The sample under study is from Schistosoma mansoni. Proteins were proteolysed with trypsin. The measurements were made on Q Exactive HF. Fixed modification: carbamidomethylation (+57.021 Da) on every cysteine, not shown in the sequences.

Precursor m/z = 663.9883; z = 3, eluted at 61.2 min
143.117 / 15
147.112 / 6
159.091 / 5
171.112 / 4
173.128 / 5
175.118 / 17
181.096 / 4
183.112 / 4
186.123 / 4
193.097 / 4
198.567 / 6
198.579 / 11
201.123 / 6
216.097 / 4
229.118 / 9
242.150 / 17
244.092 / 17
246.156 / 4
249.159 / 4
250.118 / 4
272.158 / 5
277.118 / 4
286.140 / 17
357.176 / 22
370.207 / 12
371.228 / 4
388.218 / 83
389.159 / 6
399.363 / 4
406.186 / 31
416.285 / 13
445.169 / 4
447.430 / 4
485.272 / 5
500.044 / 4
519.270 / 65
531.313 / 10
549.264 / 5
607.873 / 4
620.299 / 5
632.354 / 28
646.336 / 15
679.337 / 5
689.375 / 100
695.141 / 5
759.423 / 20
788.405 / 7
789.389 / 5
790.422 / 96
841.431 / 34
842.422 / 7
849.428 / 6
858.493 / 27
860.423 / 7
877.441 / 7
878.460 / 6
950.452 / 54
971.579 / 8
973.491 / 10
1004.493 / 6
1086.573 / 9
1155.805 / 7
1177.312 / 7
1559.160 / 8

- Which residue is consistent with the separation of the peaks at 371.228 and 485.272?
  The peaks are 114.044 apart, matching asparagine (N) with residue mass 114.043.

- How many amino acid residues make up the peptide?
  Residue count: 18.

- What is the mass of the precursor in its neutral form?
  With 1.00728 as the proton mass, (m/z − 1.00728) × 3 = 1988.943 Da.

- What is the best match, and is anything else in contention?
  VGLTNYSAAYCTGLLCAR
Conf.: very strong, 99%
Alternatives: n/a

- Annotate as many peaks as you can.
  143.117 [internal GL-CO], 171.112 [internal GL], 175.118 [y1], 216.097 [internal TN], 246.156 [y2], 272.158 [internal GLT], 371.228 [b4], 389.159 [y3-NH3], 406.186 [y3], 485.272 [b5], 519.270 [y4], 632.354 [y5], 689.375 [y6], 790.422 [y7], 877.441 [b9], 950.452 [y8]

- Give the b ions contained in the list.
  b4, b5 and b9.

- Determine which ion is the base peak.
  The signal at m/z 689.375 corresponds to y6, namely the last 6 residues (GLLCAR), charge 1+.

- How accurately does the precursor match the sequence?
  Using the theoretical m/z of 663.9889, one obtains an error of -0.9 ppm.

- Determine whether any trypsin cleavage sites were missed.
  Zero missed sites.